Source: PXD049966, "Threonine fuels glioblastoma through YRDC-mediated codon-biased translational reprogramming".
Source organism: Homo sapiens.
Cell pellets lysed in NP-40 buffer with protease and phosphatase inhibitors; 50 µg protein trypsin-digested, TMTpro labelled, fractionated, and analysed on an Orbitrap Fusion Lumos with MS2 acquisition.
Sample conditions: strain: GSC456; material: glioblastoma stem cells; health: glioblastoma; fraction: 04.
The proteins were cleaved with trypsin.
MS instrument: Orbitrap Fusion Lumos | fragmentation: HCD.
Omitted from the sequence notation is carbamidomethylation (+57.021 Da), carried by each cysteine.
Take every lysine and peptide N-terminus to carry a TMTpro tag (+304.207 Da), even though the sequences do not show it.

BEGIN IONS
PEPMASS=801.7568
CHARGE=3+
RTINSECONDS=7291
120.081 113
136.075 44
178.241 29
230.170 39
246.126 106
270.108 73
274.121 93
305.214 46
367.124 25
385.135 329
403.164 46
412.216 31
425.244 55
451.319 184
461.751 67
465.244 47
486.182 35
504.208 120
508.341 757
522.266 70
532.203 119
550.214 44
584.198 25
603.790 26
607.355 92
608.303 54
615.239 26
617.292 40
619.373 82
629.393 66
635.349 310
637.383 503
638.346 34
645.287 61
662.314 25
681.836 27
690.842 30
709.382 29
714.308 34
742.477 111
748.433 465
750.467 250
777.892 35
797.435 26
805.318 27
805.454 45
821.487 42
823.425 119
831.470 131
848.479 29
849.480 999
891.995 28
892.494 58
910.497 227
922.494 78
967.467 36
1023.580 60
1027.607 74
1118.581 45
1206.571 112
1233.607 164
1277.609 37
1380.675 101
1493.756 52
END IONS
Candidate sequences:
  CGILTPGDDFLCLEGK	very strong, 99%
Explained intensity: 78% | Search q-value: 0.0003 | Species: Homo sapiens | Neutral mass: 2402.249 Da
Fragment annotation:
451.32 y(1) +K
508.34 y(2) +G
637.38 y(3) +E
750.47 y(4) +L
910.50 y(5) +C
1023.58 y(6) +L
777.89 y(11)++
465.24 b(1) +C
522.27 b(2) +G
635.35 b(3) +I
748.43 b(4) +L
849.48 b(5) +T
1118.58 b(8) +PGD
1233.61 b(9) +D
1380.68 b(10) +F
1493.76 b(11) +L
619.37 y(3)-H2O
892.49 y(5)-H2O
831.47 b(5)-H2O
607.36 a(3)
821.49 a(5)
246.13 int(LC-CO)
270.11 int(PGD)
274.12 int(LC)
385.14 int(PGDD)
403.16 int(CLE)
532.20 int(PGDDF)
645.29 int(PGDDFL)
120.08 immonium F
305.21 whole tag